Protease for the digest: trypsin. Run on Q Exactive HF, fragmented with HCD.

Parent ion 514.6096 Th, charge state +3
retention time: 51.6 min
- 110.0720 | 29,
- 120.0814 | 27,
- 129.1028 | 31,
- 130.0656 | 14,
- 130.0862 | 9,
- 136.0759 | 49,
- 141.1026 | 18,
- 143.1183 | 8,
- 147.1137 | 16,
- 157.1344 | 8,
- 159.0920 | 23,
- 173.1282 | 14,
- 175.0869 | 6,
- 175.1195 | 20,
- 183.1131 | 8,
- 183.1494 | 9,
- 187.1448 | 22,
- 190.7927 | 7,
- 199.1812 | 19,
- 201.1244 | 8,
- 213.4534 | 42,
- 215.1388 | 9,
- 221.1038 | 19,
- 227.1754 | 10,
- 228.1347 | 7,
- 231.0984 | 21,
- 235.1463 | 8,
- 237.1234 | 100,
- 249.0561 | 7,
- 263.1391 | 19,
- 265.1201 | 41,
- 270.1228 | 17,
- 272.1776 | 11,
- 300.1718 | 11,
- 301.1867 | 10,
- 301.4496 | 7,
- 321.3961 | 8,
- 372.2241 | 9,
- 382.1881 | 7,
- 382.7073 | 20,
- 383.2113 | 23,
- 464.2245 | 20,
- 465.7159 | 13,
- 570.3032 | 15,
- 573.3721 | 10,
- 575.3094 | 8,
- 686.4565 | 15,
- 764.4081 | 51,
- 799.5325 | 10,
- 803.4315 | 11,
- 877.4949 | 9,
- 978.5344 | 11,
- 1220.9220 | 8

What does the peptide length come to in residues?
Its length is 14 residues.

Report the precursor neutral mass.
1540.807 Da, the result of (m/z minus 1.00728) times 3.

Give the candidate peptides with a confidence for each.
{"TYIWTLPASHAPGK": "99%"}

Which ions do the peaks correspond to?
H immonium 110.0720, y1-H2O 129.1028, y1-NH3 130.0862, Y immonium 136.0759, y1 147.1137, W immonium 159.0920, int TL-CO 187.1448, int TL 215.1388, a2 237.1234, b2 265.1201, int IW-CO 272.1776, int IW 300.1718, y3 301.1867, y4 372.2241, y8 2+ 382.7073, int PASHA 464.2245, y8 764.4081, y9 877.4949, y10 978.5344

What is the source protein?
ferroxidase (cp, Q7ZU12), residues 159 to 172.

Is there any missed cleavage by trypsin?
No missed cleavages.

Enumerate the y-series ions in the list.
y1, y3, y4, y8, y9 and y10.

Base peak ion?
Peak at m/z 237.1234, assigned a2: the first 2 residues (TY), charge 1+, minus CO.